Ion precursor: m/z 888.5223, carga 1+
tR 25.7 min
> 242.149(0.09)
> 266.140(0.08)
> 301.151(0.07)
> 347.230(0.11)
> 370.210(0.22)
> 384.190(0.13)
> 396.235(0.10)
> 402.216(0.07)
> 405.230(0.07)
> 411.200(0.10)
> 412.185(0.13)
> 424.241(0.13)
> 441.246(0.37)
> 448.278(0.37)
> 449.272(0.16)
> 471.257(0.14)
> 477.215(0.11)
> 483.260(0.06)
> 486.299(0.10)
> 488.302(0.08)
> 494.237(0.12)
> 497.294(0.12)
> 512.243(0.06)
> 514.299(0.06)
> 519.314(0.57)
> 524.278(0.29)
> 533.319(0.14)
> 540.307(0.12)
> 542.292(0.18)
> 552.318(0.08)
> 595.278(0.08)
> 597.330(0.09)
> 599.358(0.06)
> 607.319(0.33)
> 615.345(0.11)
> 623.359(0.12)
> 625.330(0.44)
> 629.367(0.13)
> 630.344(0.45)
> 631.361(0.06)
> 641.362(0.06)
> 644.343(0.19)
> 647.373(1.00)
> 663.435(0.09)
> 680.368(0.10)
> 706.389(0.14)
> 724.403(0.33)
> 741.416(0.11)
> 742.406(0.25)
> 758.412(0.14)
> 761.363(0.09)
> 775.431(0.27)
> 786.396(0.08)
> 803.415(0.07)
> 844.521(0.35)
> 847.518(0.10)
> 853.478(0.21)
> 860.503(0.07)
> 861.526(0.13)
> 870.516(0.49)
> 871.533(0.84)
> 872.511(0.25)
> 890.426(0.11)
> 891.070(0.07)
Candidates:
1. IQQATTVK: 0.99
Elemental formula: C38H69N11O13
Calculated monoisotopic mass: 887.5076 Da
Intensity explained: 49%
Bond coverage: 6 of 7
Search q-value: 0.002
Residues whose order the peaks leave open: T6-V7
Interpreted peaks: b2 242.149, int(QAT) 301.151, y3 347.230, b3 370.210, b4 441.246, y4 448.278, a5 514.299, y5 519.314, b5-H2O 524.278, b5 542.292, b6-H2O 625.330, y6-H2O 629.367, y6-NH3 630.344, y6 647.373, b7-H2O 724.403, b7 742.406, y7-NH3 758.412, y7 775.431, precursor-H2O 870.516

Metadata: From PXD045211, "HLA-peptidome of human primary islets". The sample under study is from Homo sapiens. Islets lysed by bead beating in IGEPAL buffer; HLA-I complexes immunoprecipitated with W6/32 beads, peptides acid-eluted, 5 kDa filtered, C18 cleaned; nanoElute Aurora C18 60 min gradient on timsTOF SCP, DDA-PASEF. Conditions of this sample: material: pancreatic islets; clinical group: non-diabetic donor; treatment: none (untreated); extract: HLA class I-bound peptides (W6/32 immunoprecipitation). Keep in mind that nobody digested this sample with a protease before measuring it. The spectra were recorded on timsTOF SCP.